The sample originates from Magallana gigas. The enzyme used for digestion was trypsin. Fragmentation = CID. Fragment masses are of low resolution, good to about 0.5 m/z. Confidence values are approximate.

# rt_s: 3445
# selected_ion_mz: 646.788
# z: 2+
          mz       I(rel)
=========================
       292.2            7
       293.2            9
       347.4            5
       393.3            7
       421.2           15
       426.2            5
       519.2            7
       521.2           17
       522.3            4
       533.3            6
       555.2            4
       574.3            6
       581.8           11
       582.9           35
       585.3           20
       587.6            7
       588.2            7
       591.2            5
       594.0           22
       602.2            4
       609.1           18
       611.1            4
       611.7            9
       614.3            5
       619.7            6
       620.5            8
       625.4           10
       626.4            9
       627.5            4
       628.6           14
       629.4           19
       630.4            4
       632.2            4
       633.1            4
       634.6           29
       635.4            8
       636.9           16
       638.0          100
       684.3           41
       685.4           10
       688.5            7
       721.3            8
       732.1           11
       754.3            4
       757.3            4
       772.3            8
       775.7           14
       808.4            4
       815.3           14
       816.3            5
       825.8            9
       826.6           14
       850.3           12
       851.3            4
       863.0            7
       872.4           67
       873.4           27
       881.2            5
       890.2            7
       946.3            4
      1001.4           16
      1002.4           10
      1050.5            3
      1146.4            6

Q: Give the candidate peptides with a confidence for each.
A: AGYEGMYC(pam)TVK
Certainty: 0.90
Other contenders: -

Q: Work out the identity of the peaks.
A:
ion	m/z
b3	292.2
y3	347.4
a4	393.3
b4	421.2
y4	521.2
y4 isotope	522.3
y9²⁺	582.9
b6-H2O	591.2
b6	609.1
precursor-H2O²⁺	638.0
y5	684.3
y5 isotope	685.4
b7-H2O	754.3
b7	772.3
y6	815.3
y6 isotope	816.3
y7	872.4
y7 isotope	873.4
b8	946.3
y8	1001.4
y8 isotope	1002.4

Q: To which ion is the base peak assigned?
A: The annotation at m/z 638.0 is precursor-H2O²⁺, which stands for the whole peptide after loss of water.

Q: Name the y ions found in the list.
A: y3, y4, y5, y6, y7, y8 and y9.

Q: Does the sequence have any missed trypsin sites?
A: No missed sites.

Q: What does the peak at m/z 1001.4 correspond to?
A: m/z 1001.4 represents y8, namely the last 8 residues (EGMYCTVK), charge 1+.